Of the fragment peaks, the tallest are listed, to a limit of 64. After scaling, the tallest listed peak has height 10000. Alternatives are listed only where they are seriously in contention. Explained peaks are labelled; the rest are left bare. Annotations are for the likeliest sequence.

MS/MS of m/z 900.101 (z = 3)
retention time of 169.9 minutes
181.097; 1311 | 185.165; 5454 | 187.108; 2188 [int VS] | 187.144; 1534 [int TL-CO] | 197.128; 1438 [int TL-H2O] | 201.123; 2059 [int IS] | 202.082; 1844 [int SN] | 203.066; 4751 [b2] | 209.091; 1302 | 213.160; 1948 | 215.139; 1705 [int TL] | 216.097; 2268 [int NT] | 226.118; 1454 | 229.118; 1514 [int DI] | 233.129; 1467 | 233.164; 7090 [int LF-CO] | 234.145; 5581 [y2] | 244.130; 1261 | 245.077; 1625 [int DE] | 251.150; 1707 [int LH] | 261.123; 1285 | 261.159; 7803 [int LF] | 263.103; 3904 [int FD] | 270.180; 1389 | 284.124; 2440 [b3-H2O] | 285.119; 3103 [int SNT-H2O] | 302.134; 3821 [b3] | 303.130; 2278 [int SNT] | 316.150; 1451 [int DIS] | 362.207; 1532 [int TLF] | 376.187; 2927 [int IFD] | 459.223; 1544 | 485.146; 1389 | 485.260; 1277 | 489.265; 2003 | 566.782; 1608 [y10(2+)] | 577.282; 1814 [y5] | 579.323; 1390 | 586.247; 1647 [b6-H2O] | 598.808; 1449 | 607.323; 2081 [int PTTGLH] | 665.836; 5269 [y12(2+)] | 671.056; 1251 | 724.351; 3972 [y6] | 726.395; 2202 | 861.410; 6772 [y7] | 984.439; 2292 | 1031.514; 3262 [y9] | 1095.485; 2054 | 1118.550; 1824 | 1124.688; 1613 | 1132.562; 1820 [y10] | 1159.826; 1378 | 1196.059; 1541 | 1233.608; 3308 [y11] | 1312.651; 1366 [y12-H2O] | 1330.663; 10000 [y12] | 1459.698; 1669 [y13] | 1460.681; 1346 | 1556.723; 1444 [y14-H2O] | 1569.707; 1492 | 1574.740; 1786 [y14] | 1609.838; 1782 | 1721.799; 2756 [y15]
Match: SDVSNTLFIFDEPTTGLHFDDISK
Match confidence: 99%
Also possible: n/a
Modified residues: none | Molecular formula: C121H180N28O42 | Calculated monoisotopic mass: 2697.2810 Da | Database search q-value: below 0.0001 | From protein: UvrABC system protein A (uvrA2, Q8KF05) | Protein's organism: Chlorobaculum tepidum

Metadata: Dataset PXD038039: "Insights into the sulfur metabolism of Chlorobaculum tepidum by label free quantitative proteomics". Taxon: Chlorobaculum tepidum TLS. Experimental condition: material: whole cell lysate; time: 20 hours post incubation. Cleavage enzyme: trypsin. Acquired with HCD fragmentation.